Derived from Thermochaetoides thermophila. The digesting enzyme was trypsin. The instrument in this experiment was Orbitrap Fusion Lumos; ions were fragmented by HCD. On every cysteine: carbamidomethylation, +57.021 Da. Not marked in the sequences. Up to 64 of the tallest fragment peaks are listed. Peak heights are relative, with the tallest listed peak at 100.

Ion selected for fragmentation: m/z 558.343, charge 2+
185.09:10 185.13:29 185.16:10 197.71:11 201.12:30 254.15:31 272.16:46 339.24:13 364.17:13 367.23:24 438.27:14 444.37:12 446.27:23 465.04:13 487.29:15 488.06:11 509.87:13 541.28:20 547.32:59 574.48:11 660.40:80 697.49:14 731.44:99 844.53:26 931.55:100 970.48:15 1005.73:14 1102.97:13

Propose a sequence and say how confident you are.
ALSLALTSLAR (confident)

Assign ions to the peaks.
185.13 b2
201.12 internal LS
254.15 b3-H2O
272.16 b3
367.23 b4-H2O
438.27 b5-H2O
446.27 y4
547.32 y5
660.40 y6
731.44 y7
844.53 y8
931.55 y9

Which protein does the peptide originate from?
Pentatricopeptide repeat-containing protein (CTHT_0071570, G0SFP2, Chaetomium thermophilum), residues 462 to 472.